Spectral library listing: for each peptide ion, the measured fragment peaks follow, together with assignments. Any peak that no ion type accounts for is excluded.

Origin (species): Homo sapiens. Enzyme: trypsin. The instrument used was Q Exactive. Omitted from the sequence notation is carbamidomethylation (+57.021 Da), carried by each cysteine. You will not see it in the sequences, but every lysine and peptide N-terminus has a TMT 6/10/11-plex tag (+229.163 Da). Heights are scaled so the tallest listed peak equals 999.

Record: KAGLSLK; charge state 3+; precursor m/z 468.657
230.170 999 whole tag
376.276 408 y1
489.360 219 y2
559.433 261 a1
576.391 256 y3
587.428 184 b1
630.470 144 a2
658.464 126 b2
687.492 61 a3
689.477 55 y4
715.487 342 b3
746.497 146 y5
800.576 331 a4
817.535 214 y6
828.569 231 b4
887.609 131 a5
897.593 78 b5-18
915.603 81 b5
1028.686 87 b6
Confidence in the match: 0.99

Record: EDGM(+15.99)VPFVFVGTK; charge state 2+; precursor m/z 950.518
120.081 129 imm F
230.170 999 whole tag
331.218 194 a1
344.197 215 internal VPF
359.213 207 b1
376.276 403 y1
446.245 127 a2
474.240 585 b2
477.324 179 y2
491.265 125 internal PFVF
531.261 343 b3
534.345 553 y3
614.299 700 b4-64
633.413 279 y4
678.297 340 b4
713.367 612 b5-64
777.360 252 b5
780.482 403 y5
879.549 141 y6
957.489 256 b7-64
1056.557 185 b8-64
1123.671 502 y8
Confidence in the match: 0.99

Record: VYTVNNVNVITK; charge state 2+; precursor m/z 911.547
230.170 999 whole tag
301.244 100 a1
329.239 143 b1
376.277 128 y1
477.324 31 y2
492.303 78 b2
565.351 27 a3
575.340 32 b3-18
593.350 105 b3
674.405 27 b4-18
689.480 29 y4
692.418 40 b4
806.468 56 b5
920.505 64 b6
Confidence in the match: 0.99

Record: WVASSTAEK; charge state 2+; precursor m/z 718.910
230.170 999 whole tag
376.276 237 y1
388.255 105 a1
416.250 258 b1
487.320 49 a2
505.319 71 y2
515.318 138 b2
576.356 58 y3
586.356 106 b3
673.386 39 b4
677.405 55 y4
760.424 36 b5
764.437 53 y5
851.469 70 y6
861.471 32 b6
922.506 119 y7
1021.576 99 y8
Confidence in the match: 0.99